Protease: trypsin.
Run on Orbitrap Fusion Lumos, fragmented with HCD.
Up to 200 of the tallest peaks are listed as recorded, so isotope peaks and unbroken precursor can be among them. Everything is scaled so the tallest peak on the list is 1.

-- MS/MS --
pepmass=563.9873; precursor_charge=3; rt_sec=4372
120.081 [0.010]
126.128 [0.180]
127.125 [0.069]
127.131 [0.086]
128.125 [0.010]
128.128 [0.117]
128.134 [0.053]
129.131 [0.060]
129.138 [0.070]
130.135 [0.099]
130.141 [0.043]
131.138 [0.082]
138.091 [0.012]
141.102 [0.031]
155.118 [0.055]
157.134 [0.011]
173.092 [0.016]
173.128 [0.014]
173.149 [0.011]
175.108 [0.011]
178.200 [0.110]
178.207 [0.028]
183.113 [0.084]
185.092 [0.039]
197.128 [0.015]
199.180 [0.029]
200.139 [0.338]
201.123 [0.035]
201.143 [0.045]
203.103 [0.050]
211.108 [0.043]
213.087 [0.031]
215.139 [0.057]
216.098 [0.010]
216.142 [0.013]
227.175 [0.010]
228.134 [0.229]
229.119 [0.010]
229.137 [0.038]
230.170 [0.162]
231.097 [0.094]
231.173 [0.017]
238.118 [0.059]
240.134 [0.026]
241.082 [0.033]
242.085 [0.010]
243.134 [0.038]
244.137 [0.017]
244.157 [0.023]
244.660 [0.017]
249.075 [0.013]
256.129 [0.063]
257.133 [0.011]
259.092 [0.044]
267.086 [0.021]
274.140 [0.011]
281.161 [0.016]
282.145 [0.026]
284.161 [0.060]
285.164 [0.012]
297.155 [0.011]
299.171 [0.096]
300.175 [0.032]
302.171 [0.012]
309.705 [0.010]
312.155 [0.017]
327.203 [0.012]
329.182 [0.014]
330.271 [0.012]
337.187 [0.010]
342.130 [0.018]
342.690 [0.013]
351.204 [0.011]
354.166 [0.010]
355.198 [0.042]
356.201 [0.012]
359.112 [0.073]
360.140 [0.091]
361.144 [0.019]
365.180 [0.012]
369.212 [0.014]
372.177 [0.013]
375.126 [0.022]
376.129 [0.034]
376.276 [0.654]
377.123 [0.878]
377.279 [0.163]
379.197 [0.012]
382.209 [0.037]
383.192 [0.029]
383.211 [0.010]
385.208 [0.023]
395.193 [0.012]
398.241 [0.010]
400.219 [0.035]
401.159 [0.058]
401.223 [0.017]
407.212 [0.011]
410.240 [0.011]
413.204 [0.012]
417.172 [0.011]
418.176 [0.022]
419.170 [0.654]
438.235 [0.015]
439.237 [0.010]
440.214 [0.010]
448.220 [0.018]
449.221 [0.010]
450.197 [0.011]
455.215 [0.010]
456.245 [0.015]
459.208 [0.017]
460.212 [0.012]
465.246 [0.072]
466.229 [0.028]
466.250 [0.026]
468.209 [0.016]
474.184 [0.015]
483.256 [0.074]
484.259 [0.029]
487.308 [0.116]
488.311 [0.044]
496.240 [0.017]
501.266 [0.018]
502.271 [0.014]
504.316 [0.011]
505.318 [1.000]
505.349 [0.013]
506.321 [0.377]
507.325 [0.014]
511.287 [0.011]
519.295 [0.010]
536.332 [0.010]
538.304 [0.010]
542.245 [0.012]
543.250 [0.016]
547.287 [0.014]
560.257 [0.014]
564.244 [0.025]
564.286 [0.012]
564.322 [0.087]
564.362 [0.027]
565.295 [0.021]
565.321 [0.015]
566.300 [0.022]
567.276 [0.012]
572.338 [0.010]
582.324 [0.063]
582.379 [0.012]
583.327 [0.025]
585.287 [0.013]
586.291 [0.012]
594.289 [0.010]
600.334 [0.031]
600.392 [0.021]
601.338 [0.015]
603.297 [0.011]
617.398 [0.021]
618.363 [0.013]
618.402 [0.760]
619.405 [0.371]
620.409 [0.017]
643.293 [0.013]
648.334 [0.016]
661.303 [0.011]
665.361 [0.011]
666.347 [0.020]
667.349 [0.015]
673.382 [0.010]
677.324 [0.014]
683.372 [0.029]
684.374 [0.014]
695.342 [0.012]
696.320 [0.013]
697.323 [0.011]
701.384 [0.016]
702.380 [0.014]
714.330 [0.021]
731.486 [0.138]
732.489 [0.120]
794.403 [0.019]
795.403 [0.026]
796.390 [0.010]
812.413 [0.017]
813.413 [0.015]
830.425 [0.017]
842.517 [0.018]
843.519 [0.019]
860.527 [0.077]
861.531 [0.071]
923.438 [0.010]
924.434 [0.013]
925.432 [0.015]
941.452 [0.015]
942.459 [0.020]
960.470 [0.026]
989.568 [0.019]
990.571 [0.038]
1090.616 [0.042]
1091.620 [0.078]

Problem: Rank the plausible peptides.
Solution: NLATTVTEEILEK(tmt), very strong

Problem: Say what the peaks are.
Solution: {"376.276": "y1", "505.318": "y2", "618.402": "y3", "309.705": "y3++", "731.486": "y4", "860.527": "y5", "989.568": "y6", "1090.616": "y7", "228.134": "b2", "299.171": "b3", "400.219": "b4", "501.266": "b5", "600.334": "b6", "701.384": "b7", "830.425": "b8", "487.308": "y2-H2O", "244.157": "y2-H2O++", "600.392": "y3-H2O", "842.517": "y5-H2O", "211.108": "b2-NH3", "281.161": "b3-H2O", "282.145": "b3-NH3", "382.209": "b4-H2O", "383.192": "b4-NH3", "483.256": "b5-H2O", "582.324": "b6-H2O", "683.372": "b7-H2O", "812.413": "b8-H2O", "941.452": "b9-H2O", "200.139": "a2", "572.338": "a6", "673.382": "a7", "173.092": "internal AT", "173.128": "internal TV-CO", "175.108": "internal TT-CO", "183.113": "internal TV-H2O", "185.092": "internal TT-H2O", "199.180": "internal IL-CO", "201.123": "internal TV", "203.103": "internal TT", "213.087": "internal TE-H2O", "215.139": "internal EI-CO", "227.175": "internal IL", "231.097": "internal TE", "241.082": "internal EE-H2O", "243.134": "internal EI", "256.129": "internal ATT-H2O", "259.092": "internal EE", "274.140": "internal ATT", "284.161": "internal TTV-H2O", "302.171": "internal TTV", "342.130": "internal TEE-H2O", "354.166": "internal EEI-H2O", "360.140": "internal TEE", "372.177": "internal EEI", "459.208": "internal VTEE", "230.170": "whole tag", "126.128": "tag reporter", "127.125": "tag reporter", "127.131": "tag reporter", "128.125": "tag reporter", "128.128": "tag reporter", "128.134": "tag reporter", "129.131": "tag reporter", "129.138": "tag reporter", "130.135": "tag reporter", "130.141": "tag reporter", "131.138": "tag reporter", "201.143": "a2 13C", "216.142": "internal EI-CO 13C", "229.137": "b2 13C", "231.173": "whole tag 13C", "242.085": "internal EE-H2O 13C", "257.133": "internal ATT-H2O 13C", "285.164": "internal TTV-H2O 13C", "300.175": "b3 13C", "361.144": "internal TEE 13C", "377.279": "y1 13C", "383.211": "b4-H2O 13C", "401.223": "b4 13C", "484.259": "b5-H2O 13C", "488.311": "y2-H2O 13C", "506.321": "y2 13C", "507.325": "y2 13C2", "583.327": "b6-H2O 13C", "601.338": "b6 13C", "619.405": "y3 13C", "620.409": "y3 13C2", "684.374": "b7-H2O 13C", "732.489": "y4 13C", "813.413": "b8-H2O 13C", "843.519": "y5-H2O 13C", "861.531": "y5 13C"}

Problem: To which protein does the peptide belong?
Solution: Heterogeneous nuclear ribonucleoprotein Q (Hnrnpr, Q8VHM5), residues 347 to 359.

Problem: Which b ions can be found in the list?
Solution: b2, b3, b4, b5, b6, b7 and b8.